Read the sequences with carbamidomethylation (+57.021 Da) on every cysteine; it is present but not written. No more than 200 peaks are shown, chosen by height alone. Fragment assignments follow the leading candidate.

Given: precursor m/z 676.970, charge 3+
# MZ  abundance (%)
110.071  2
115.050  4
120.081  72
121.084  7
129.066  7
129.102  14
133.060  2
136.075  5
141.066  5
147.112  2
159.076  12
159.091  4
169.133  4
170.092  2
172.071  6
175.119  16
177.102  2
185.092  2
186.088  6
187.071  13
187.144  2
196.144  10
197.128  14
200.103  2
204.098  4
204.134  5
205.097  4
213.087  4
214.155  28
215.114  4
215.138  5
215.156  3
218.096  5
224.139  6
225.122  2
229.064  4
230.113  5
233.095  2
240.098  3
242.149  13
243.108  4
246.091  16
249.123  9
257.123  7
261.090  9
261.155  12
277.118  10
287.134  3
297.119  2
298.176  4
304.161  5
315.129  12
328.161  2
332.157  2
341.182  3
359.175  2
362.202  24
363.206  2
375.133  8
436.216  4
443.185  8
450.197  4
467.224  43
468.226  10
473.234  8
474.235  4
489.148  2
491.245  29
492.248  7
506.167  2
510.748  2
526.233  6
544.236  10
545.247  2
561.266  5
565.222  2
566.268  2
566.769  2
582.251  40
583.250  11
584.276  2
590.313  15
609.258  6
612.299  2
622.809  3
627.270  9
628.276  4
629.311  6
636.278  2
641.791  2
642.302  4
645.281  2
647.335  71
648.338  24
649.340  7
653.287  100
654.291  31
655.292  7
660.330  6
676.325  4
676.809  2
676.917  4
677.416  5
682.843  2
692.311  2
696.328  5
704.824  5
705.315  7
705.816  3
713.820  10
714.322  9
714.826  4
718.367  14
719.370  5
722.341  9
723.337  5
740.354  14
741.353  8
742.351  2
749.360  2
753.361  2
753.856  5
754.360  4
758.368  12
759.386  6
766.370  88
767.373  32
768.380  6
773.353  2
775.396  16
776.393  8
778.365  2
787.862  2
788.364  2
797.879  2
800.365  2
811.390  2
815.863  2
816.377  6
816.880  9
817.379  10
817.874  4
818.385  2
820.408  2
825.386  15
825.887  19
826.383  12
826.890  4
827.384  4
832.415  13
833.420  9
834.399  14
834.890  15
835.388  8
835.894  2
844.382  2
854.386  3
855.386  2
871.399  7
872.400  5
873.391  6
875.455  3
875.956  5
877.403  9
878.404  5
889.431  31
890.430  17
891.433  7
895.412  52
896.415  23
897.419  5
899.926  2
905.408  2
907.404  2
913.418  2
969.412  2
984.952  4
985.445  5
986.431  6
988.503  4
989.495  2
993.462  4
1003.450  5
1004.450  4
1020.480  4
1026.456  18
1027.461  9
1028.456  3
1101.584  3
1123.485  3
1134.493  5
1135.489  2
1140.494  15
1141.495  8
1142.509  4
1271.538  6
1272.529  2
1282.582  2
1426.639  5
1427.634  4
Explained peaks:
175.119 → y1 +R
304.161 → y2 +E
467.224 → y3 +Y
582.251 → y4 +D
653.287 → y5 +A
766.370 → y6 +I
895.412 → y7 +E
1026.456 → y8 +M
1140.494 → y9 +N
1271.538 → y10 +M
636.278 → y10^2
187.071 → b2 +DA
315.129 → b3 +Q
443.185 → b4 +Q
544.236 → b5 +T
645.281 → b6 +T
758.368 → b7 +L
1003.450 → b9 +MN
1134.493 → b10 +M
450.197 → y3-NH3
565.222 → y4-NH3
877.403 → y7-H2O
297.119 → b3-H2O
627.270 → b6-H2O
740.354 → b7-H2O
871.399 → b8-H2O
986.431 → b9-NH3
159.076 → a2
287.134 → a3
187.144 → int(TL-CO)
197.128 → int(TL-H2O)
200.103 → int(AQ)
215.138 → int(TL)
218.096 → int(MN-CO)
230.113 → int(QT)
233.095 → int(ME-CO)
246.091 → int(MN)
257.123 → int(QQ)
261.090 → int(ME)
328.161 → int(AQQ)
359.175 → int(LMN)
375.133 → int(NME)
136.075 → imm Y
468.226 → y3 iso1
583.250 → y4 iso1
628.276 → b6-H2O iso1
654.291 → y5 iso1
655.292 → y5 iso2
741.353 → b7-H2O iso1
742.351 → b7-H2O iso2
767.373 → y6 iso1
768.380 → y6 iso2
872.400 → b8-H2O iso1
878.404 → y7-H2O iso1
896.415 → y7 iso1
897.419 → y7 iso2
1004.450 → b9 iso1
1027.461 → y8 iso1
1028.456 → y8 iso2
1135.489 → b10 iso1
1141.495 → y9 iso1
Candidate sequences: {"DAQQTTLMNMEIADYER": "very strong"}
Calculated mass: 2027.8928 Da
Backbone bonds with an ion: 15 of 16
Protein match: GRIP and coiled-coil domain-containing protein 2 (GCC2, Q8IWJ2)
Residues the ladder does not order: D1-A2

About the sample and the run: Origin (species): Homo sapiens. Digestion enzyme: trypsin. Which fragmentation method? HCD.